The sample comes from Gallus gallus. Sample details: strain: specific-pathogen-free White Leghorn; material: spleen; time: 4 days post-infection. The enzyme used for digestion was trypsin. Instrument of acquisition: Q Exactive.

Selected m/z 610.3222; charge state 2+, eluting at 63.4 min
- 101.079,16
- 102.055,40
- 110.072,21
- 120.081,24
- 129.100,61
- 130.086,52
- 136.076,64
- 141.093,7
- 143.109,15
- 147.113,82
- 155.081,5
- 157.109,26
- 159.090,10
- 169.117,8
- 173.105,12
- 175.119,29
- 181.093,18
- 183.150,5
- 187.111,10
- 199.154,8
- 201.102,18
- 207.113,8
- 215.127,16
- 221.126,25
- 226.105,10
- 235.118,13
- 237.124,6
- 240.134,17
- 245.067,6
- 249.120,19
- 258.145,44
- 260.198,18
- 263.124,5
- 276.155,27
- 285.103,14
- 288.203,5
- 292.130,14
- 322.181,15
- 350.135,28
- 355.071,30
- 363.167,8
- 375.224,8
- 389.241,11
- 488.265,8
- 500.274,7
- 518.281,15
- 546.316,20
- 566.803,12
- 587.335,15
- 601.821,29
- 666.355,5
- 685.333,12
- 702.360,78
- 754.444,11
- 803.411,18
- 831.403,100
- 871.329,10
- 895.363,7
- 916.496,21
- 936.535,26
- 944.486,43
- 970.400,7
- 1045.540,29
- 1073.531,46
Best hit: RISMVDELEK (0.99)
Monoisotopic mass: 1218.6278 Da
Precursor error: +1.7 ppm
Share of listed intensity explained: 46%
Bonds covered: 6 of 9
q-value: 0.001
Residues whose order the peaks leave open: R1-M4
Peak identities: y1 (147.11); y2 (276.16); y3 (389.24); y4 (518.28); b4 (488.27); b5 (587.34); b6 (702.36); b7 (831.40); b8 (944.49); b9 (1073.53); y1-NH3 (130.09); y2-H2O (258.15); y4-H2O (500.27); b6-NH3 (685.33); a7 (803.41); a8 (916.50); a9 (1045.54); immonium E (102.06)